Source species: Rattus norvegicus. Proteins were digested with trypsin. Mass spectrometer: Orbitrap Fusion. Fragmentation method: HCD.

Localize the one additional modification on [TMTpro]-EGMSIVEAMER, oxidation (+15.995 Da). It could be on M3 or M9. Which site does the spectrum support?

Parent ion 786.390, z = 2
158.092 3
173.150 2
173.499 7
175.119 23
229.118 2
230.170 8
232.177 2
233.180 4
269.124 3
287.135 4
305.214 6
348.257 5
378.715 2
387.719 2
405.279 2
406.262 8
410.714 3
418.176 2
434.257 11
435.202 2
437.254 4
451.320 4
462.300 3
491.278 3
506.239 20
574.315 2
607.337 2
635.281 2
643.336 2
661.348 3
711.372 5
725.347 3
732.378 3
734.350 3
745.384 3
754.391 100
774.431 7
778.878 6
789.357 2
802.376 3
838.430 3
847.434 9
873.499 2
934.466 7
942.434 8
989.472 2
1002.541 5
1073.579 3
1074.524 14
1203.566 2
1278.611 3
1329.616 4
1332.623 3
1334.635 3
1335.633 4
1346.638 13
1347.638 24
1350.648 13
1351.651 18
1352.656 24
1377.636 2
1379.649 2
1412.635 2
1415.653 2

The answer is M3, corresponding to [TMTpro]-EGM[Oxidation]SIVEAMER. With the modification on M3 there is a fit to y4 at 506.239, y7 at 847.434 and y8 at 934.466; with it on M9 there is not.

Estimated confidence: 99%
Peak annotations: 175.119 = y1, 435.202 = y3, 506.239 = y4, 635.281 = y5, 734.350 = y6, 847.434 = y7, 934.466 = y8, 434.257 = b1, 491.278 = b2, 725.347 = b4, 838.430 = b5, 158.092 = y1-NH3, 287.135 = y2-NH3, 418.176 = y3-NH3, 1074.524 = y10-CH4SO, 574.315 = b3-CH4SO, 661.348 = b4-CH4SO, 774.431 = b5-CH4SO, 873.499 = b6-CH4SO, 1002.541 = b7-CH4SO, 1073.579 = b8-CH4SO, 1379.649 = b10-H2O, 406.262 = a1, 754.391 = parent-CH4SO++, 305.214 = whole tag